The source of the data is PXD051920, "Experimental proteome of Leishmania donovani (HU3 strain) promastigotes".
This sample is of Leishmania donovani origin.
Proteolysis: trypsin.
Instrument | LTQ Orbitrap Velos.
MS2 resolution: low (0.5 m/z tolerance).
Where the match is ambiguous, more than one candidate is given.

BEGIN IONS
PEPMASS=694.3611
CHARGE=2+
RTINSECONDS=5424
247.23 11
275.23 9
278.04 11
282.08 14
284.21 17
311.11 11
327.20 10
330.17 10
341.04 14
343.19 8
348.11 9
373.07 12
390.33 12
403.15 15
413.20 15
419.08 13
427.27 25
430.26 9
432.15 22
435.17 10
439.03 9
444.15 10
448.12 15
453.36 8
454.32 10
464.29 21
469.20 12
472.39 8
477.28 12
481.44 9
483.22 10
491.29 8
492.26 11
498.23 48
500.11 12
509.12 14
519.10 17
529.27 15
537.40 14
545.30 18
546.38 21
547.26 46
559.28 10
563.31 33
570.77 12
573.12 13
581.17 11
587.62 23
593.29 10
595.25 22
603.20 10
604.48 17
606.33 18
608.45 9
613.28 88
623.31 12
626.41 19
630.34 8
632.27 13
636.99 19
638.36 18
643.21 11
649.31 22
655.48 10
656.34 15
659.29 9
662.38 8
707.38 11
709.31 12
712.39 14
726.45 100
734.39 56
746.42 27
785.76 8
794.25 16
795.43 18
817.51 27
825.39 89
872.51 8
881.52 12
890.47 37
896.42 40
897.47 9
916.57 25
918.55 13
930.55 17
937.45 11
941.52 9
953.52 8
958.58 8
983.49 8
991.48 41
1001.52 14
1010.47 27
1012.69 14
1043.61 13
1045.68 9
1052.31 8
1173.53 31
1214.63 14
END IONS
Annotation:
  427.27 y3
  498.23 y4
  613.28 y5
  726.45 y6
  825.39 y7
  413.20 y7++
  896.42 y8
  1010.47 y9
  1173.53 y10
  492.26 b4
  563.31 b5
  662.38 b6
  890.47 b8
  595.25 y5-H2O
  709.31 y6-NH3
  545.30 b5-H2O
  464.29 a4
  897.47 y8 13C
First choice: TIYNAVLDAHDR, 99%
Molecular formula: C60H94N18O20; Theoretical neutral mass: 1386.6892 Da; Share of listed intensity explained: 35%; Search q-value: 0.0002; Protein: Xaa-Pro dipeptidase (CGC20_15515, A0A3S7X9C4); Neutral mass: 1386.708 Da; Residues the ladder does not order: T1-I2, H10-R12